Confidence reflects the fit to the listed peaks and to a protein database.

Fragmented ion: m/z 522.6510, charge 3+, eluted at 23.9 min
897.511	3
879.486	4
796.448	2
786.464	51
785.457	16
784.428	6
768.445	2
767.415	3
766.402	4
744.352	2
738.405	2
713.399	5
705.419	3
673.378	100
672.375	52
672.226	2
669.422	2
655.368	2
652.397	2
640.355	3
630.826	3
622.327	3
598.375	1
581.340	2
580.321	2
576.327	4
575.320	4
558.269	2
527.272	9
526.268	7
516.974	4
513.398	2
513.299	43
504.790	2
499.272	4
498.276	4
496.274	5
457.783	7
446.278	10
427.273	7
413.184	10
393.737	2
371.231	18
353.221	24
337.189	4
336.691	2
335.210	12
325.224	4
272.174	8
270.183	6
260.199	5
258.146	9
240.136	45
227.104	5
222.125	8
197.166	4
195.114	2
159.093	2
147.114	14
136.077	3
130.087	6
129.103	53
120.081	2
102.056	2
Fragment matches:
272.174 y2
669.422 y6
335.210 y6^2
427.273 y8^2
705.419 y14^2
598.375 b6
713.399 b7
784.428 b8
897.511 b9
652.397 y6-NH3
576.327 y11-NH3^2
581.340 b6-NH3
767.415 b8-NH3
516.974 prec-NH3^3
Hits: {"RAGLSLDALAVARPR": "90%"}
PTMs: none; Molecular formula: C67H120N24O19; Calculated monoisotopic mass: 1564.9162 Da; Bond coverage: 6 of 14; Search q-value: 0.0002; From protein: Carbonate dehydratase (C3Y92_15405, A0A4P6HMV4); Measured neutral mass: 1564.931 Da; Order not shown by the fragments: A2-L6, A10-R13, P14-R15
Probable second peptide in the scan: EKLPEWLK (2+, m/z 521.80): y1 147.114, b2 258.146, y2 260.199, b3 371.231, y3 446.278, y4 575.320, y5 672.375, y6 785.457

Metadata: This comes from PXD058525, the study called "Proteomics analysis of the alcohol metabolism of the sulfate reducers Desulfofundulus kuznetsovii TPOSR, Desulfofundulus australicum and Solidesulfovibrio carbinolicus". Conditions of this sample: material: cells; genotype: wild type; treatment: electron donor: ethanol; dose: 20 mM; medium: sulfate basal medium with cobalt and vitamin B12; time: mid-exponential phase. Digestion of the proteins employed trypsin. The peptide ions were fragmented by HCD; the mass spectrometer was Orbitrap Exploris 480.